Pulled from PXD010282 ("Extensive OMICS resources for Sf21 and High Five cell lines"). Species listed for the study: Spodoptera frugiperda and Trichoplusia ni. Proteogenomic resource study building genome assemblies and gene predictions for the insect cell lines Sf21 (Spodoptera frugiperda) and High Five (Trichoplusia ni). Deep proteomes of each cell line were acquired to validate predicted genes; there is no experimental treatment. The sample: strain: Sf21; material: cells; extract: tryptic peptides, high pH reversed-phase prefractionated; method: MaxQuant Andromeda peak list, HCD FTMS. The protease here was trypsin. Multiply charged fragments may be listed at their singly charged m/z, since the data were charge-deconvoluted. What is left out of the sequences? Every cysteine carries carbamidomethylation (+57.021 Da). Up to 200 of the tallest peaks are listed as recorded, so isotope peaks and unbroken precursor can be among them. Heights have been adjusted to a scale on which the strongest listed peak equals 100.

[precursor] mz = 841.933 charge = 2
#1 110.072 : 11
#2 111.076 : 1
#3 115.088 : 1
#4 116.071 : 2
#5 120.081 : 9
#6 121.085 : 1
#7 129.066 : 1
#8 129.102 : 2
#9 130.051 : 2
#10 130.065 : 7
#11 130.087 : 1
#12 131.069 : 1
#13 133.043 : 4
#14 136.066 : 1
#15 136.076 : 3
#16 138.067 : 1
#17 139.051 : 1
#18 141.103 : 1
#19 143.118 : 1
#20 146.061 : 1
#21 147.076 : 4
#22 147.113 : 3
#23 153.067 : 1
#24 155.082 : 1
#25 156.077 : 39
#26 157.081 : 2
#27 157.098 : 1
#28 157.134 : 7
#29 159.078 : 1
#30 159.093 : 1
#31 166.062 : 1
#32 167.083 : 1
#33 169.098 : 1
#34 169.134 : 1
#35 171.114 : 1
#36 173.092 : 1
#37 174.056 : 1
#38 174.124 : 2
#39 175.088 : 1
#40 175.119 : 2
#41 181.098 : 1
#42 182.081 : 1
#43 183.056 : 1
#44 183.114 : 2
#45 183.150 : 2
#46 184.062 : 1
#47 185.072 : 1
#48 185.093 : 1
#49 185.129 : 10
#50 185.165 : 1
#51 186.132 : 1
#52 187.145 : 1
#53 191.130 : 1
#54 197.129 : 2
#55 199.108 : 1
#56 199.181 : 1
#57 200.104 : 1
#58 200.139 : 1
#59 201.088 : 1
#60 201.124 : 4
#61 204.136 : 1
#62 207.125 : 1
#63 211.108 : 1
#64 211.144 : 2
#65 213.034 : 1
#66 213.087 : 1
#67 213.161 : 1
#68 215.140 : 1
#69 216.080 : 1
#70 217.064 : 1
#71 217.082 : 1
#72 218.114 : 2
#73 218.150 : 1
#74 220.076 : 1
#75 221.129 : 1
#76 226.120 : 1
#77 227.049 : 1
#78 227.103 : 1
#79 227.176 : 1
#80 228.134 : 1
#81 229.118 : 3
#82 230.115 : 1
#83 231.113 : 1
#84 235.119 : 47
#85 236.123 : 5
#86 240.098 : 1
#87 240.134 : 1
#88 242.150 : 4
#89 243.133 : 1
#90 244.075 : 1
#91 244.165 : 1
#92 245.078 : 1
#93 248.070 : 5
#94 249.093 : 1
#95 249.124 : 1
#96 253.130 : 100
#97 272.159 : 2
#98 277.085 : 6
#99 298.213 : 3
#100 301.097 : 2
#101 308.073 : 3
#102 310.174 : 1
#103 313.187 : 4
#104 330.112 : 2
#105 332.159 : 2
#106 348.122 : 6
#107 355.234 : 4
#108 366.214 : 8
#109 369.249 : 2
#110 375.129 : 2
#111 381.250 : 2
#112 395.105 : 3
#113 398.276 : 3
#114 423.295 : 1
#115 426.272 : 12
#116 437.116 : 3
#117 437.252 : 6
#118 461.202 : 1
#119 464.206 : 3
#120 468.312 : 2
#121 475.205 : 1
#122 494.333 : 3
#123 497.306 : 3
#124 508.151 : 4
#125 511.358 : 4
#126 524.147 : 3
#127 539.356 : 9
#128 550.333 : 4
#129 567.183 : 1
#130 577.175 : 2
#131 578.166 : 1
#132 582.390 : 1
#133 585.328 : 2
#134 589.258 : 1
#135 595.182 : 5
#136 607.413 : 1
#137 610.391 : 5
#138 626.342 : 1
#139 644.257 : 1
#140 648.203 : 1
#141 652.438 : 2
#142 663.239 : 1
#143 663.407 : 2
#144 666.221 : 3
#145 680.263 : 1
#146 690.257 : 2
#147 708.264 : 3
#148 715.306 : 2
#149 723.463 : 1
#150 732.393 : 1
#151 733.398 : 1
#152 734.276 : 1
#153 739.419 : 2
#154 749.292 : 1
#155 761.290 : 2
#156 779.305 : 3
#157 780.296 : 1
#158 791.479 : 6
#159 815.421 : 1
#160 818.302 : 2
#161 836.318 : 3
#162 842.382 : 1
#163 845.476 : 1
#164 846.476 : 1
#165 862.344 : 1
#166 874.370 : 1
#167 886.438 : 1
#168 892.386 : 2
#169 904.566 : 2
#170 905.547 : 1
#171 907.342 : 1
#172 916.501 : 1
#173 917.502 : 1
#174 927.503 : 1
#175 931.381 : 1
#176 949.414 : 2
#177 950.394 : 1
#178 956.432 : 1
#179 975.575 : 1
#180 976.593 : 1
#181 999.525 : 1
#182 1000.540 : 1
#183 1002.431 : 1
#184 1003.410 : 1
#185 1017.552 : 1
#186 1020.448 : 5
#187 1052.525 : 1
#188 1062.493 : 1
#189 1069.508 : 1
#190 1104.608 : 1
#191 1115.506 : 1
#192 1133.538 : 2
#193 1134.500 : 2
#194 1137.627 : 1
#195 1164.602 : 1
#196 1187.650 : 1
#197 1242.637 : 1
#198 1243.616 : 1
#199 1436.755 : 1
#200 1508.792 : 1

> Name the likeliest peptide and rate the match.
IASCM(ox)EALGALLALPH, confident

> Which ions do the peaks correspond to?
110.072: imm(H), 111.076: imm(H) 13C, 129.066: int(GA), 133.043: imm(C(cam)), 138.067: y1-H2O, 143.118: int(LG-CO), 156.077: y1, 157.081: y1 13C, 157.134: a2, 159.078: int(AS), 171.114: int(LG), 173.092: int(EA-CO), 183.150: int(LP-CO), 185.129: b2, 186.132: b2 13C, 199.181: int(LL-CO), 201.088: int(EA), 211.144: int(LP), 220.076: int(SC-CO), 227.176: int(LL), 235.119: y2-H2O, 236.123: y2-H2O 13C, 242.150: int(ALG), 244.165: a3, 248.070: int(SC), 253.130: y2, 272.159: b3, 277.085: int(M(ox)E), 298.213: int(ALL), 308.073: int(CM(ox)), 313.187: int(ALGA), 330.112: int(M(ox)EA-H2O), 348.122: int(M(ox)EA), 355.234: int(LGAL), 366.214: y3, 369.249: int(ALLA), 395.105: int(SCM(ox)), 437.116: int(CM(ox)E), 437.252: y4, 508.151: int(CM(ox)EA), 524.147: int(SCM(ox)E), 550.333: y5, 626.342: y12^2, 690.257: b6-H2O, 708.264: b6, 715.306: b7-CH4SO, 761.290: b7-H2O, 779.305: b7, 791.479: y8, 874.370: b8-H2O, 892.386: b8, 904.566: y9, 949.414: b9, 1002.431: b10-H2O, 1020.448: b10, 1115.506: b11-H2O, 1133.538: b11

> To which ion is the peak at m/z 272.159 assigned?
m/z: 272.159 | Ion: b3 | Description: the first 3 residues (IAS), charge 1+

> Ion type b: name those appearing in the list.
b2, b3, b6, b7, b8, b9, b10 and b11.